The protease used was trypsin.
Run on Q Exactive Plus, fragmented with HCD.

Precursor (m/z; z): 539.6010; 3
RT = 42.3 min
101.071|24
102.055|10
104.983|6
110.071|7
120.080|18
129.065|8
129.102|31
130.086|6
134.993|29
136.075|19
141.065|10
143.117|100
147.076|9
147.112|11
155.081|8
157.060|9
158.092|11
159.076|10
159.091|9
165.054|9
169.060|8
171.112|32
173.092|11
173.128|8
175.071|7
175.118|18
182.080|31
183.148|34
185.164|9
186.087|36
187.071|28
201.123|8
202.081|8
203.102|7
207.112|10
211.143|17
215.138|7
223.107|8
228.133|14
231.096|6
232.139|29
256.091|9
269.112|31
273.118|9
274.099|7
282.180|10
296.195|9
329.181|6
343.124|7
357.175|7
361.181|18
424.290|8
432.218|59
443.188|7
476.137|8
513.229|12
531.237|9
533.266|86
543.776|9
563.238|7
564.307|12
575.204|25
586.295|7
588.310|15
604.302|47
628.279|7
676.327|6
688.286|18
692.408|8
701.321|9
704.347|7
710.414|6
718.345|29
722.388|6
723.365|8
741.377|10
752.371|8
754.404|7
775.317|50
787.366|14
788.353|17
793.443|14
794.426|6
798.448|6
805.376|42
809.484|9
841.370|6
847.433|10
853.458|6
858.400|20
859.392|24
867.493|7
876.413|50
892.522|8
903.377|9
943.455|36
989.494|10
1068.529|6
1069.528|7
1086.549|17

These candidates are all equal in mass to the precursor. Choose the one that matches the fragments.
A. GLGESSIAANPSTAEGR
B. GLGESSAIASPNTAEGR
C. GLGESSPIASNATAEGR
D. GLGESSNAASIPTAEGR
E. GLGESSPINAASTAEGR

C fits best. How many b and y ions does each candidate match? 11 for A, 11 for B, 17 for C, 12 for D and 14 for E.

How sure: 0.99
Annotation:
- a2, 143.12
- y5, 533.27
- y4, 432.22
- y9, 876.41
- y6, 604.30
- y8, 805.38
- internal NA, 186.09
- internal PI-28, 183.15
- b2, 171.11
- y7, 718.35
- y2, 232.14
- internal GE, 187.07
- y9-17, 859.39
- y9-18, 858.40
- y3, 361.18
- y1, 175.12
- y8-17, 788.35
- y11, 1086.55
- internal PI, 211.14
- y8-18, 787.37
- b3, 228.13
- b6-18, 513.23
- y1-17, 158.09
- internal AT, 173.09
- internal AS, 159.08
- internal PIA, 282.18
- y10, 989.49
- b8, 741.38
- imm. E, 102.06
- internal AS-18, 141.07
- internal SS-28, 147.08
- y11^2+, 543.78
- b6, 531.24
- y7-17, 701.32
- internal ASN, 273.12
- internal SS-18, 157.06
- internal GE-18, 169.06
- internal SN, 202.08
- internal AT-18, 155.08
- b8-18, 723.37
- y6-18, 586.30
- b4, 357.18
- internal SS, 175.07
- y11-17, 1069.53
- a4, 329.18
- y11-18, 1068.53